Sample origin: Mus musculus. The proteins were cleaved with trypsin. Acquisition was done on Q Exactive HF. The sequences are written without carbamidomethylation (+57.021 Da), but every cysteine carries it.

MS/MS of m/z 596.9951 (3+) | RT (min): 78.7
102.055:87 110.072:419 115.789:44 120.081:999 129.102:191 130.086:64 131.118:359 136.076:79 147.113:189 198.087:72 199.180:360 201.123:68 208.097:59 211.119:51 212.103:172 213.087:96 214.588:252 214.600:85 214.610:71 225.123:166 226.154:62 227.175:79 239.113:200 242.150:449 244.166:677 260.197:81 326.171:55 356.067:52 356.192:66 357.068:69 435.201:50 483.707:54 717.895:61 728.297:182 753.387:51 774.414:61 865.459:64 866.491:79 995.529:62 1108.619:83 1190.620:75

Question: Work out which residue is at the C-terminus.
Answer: The residue is lysine (K).

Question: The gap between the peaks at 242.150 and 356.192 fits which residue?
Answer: The match is asparagine (N): gap 114.042, residue mass 114.043.

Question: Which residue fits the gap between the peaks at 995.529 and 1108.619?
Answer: Difference 113.090, in line with leucine or isoleucine (L/I) (residue mass 113.084).

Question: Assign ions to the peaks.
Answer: imm(E) 102.055; imm(H) 110.072; y1-H2O 129.102; y1-NH3 130.086; y1 147.113; b2-NH3 225.123; y2-H2O 226.154; b2 242.150; y2 244.166; PDL internal 326.171; b3 356.192; y13^2 774.414; y7 866.491; y8 995.529; y9 1108.619

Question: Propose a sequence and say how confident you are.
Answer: LQNPDLLELCHLVPK [near certain]

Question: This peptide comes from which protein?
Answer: Endonuclease 8-like 1 (Neil1, Q8K4Q6), residues 220 to 234.